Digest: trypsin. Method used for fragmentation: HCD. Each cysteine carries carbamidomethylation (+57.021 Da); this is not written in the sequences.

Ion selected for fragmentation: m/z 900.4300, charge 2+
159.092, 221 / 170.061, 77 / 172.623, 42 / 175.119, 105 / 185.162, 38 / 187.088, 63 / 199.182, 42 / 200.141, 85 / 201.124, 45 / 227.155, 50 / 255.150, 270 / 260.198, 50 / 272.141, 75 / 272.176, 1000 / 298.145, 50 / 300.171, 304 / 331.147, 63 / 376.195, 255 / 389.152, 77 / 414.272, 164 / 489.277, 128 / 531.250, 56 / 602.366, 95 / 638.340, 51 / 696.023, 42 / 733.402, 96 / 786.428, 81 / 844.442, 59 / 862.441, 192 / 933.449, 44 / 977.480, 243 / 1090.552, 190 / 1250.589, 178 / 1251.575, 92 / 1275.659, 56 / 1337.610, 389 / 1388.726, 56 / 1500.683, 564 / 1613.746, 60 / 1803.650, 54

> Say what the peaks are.
immonium W	159.092
y1	175.119
int(IS)	201.124
a2	272.176
b2	300.171
y3	376.195
int(CLD)	389.152
y4	489.277
y5	602.366
y6	733.402
y7-H2O	844.442
y7	862.441
y8	977.480
y9	1090.552
y10	1250.589
y11	1337.610
y12	1500.683
y13	1613.746

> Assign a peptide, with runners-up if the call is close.
WIYSCLDEMLISNR
Certainty: 99%
Competing matches: -